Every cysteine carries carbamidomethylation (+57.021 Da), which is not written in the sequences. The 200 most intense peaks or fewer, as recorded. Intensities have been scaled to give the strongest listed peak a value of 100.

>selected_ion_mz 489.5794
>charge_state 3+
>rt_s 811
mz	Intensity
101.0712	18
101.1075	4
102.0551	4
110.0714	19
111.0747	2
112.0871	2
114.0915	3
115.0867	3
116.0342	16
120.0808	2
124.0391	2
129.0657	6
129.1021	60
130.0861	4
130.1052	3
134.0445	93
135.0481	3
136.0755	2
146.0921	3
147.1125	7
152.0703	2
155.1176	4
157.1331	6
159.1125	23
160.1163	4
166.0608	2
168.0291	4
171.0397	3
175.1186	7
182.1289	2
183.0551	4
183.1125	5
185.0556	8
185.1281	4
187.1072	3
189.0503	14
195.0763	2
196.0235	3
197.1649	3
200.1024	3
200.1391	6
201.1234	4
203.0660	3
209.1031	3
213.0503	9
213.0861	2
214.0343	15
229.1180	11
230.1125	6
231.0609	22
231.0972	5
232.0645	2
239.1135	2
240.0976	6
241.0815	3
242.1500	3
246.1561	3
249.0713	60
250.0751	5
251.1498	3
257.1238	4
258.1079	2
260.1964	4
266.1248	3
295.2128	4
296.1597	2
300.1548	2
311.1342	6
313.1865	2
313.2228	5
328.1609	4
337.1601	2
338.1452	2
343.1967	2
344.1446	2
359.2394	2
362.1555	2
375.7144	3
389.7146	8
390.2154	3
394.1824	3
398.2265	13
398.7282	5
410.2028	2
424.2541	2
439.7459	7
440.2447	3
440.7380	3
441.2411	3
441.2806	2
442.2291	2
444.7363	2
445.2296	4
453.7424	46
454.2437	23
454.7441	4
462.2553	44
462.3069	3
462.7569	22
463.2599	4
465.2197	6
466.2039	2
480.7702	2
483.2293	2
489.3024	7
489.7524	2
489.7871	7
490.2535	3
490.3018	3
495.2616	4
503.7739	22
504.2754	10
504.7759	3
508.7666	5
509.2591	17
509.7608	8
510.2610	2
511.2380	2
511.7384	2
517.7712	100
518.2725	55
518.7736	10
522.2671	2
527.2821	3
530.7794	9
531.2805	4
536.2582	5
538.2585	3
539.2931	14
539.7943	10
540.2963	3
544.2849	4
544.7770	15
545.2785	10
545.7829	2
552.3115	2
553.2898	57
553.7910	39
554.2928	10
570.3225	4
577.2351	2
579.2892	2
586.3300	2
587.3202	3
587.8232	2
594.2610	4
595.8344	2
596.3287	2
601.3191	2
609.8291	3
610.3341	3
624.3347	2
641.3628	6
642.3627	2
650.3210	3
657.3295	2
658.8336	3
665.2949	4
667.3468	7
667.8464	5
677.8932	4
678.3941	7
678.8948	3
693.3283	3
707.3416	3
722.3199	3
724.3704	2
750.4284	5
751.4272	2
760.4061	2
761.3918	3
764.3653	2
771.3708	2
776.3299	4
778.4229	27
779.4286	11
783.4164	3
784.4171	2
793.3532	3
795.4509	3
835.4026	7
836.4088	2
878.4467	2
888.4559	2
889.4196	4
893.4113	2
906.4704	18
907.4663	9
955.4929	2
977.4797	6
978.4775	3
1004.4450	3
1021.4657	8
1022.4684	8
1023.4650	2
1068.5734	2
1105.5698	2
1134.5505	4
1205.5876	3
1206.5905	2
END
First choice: KALQEAHQQALDD, probability 0.99
Mods: none; Elemental formula: C61H99N19O23; Calculated monoisotopic mass: 1465.7161 Da; Bonds covered: 11 of 12; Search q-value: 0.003
Explained peaks: 134.0445 -> y1, 249.0713 -> y2, 362.1555 -> y3, 200.1391 -> b2, 313.2228 -> b3, 441.2806 -> b4, 570.3225 -> b5, 641.3628 -> b6, 778.4229 -> b7, 389.7146 -> b7++, 906.4704 -> b8, 453.7424 -> b8++, 517.7712 -> b9++, 1105.5698 -> b10, 553.2898 -> b10++, 609.8291 -> b11++, 667.3468 -> b12++, 116.0342 -> y1-H2O, 231.0609 -> y2-H2O, 344.1446 -> y3-H2O, 182.1289 -> b2-H2O, 183.1125 -> b2-NH3, 295.2128 -> b3-H2O, 424.2541 -> b4-NH3, 552.3115 -> b5-H2O, 624.3347 -> b6-NH3, 760.4061 -> b7-H2O, 761.3918 -> b7-NH3, 444.7363 -> b8-H2O++, 445.2296 -> b8-NH3++, 508.7666 -> b9-H2O++, 509.2591 -> b9-NH3++, 544.2849 -> b10-H2O++, 544.7770 -> b10-NH3++, 601.3191 -> b11-NH3++, 658.8336 -> b12-NH3++, 101.1075 -> a1, 750.4284 -> a7, 157.1331 -> internal AL-CO, 185.1281 -> internal AL, 200.1024 -> internal QA, 201.1234 -> internal LD-CO, 209.1031 -> internal AH, 229.1180 -> internal LD, 230.1125 -> internal QE-CO, 240.0976 -> internal QE-H2O, 242.1500 -> internal LQ, 257.1238 -> internal QQ, 258.1079 -> internal QE, 266.1248 -> internal HQ, 300.1548 -> internal ALD, 313.1865 -> internal ALQ, 328.1609 -> internal QQA, 337.1601 -> internal AHQ, 338.1452 -> internal EAH, 394.1824 -> internal HQQ, 441.2411 -> internal QQAL, 442.2291 -> internal ALQE, 465.2197 -> internal AHQQ, 466.2039 -> internal QEAH, 101.0712 -> imm. Q, 102.0551 -> imm. E, 110.0714 -> imm. H, 111.0747 -> imm. H 13C, 135.0481 -> y1 13C, 232.0645 -> y2-H2O 13C, 250.0751 -> y2 13C, 390.2154 -> b7++ 13C, 454.2437 -> b8++ 13C, 454.7441 -> b8++ 13C2, 509.7608 -> b9-NH3++ 13C, 510.2610 -> b9-NH3++ 13C2, 518.2725 -> b9++ 13C, 518.7736 -> b9++ 13C2, 545.2785 -> b10-NH3++ 13C, 545.7829 -> b10-NH3++ 13C2, 553.7910 -> b10++ 13C, 554.2928 -> b10++ 13C2, 610.3341 -> b11++ 13C, 642.3627 -> b6 13C, 667.8464 -> b12++ 13C, 751.4272 -> a7 13C, 779.4286 -> b7 13C, 907.4663 -> b8 13C

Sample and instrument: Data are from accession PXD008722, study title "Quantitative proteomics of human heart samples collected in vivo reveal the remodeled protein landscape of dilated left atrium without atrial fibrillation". Sampled organism(s): Homo sapiens. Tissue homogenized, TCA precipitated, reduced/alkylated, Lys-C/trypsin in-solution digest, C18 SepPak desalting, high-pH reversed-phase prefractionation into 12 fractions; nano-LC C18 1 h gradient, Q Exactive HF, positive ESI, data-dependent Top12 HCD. Experimental condition: material: right atrium biopsy; clinical group: mitral valve regurgitation; fraction: 3. Cleavage enzyme: trypsin. Fragmentation was carried out by HCD.